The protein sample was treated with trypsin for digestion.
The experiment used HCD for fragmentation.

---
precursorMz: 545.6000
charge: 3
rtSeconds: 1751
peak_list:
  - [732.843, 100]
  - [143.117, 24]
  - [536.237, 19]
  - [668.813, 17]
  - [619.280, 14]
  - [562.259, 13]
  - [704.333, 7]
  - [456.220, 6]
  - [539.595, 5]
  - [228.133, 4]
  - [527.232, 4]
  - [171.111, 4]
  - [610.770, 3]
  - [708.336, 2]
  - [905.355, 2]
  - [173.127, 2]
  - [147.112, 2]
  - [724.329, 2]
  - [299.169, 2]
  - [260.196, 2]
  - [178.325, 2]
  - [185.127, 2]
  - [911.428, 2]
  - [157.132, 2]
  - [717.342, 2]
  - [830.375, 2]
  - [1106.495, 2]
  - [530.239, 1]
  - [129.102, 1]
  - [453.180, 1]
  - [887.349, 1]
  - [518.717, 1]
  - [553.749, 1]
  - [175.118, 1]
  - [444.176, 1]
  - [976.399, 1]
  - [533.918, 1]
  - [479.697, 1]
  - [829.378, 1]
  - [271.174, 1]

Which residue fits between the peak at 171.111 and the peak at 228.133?
The spacing comes out at 57.022. That corresponds to glycine (G), residue mass 57.021.

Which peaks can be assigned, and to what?
143.117,a2
171.111,b2
175.118,y1
228.133,b3
271.174,a4
299.169,b4
456.220,y7²⁺
539.595,precursor-H2O³⁺
553.749,y9-NH3²⁺
562.259,y9²⁺
610.770,y10-NH3²⁺
619.280,y10²⁺
668.813,y11²⁺
704.333,y12²⁺
724.329,y13-NH3²⁺
732.843,y13²⁺
911.428,y7
1106.495,y9-NH3

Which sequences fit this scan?
GIGAVNPDSSNEYRR (99%)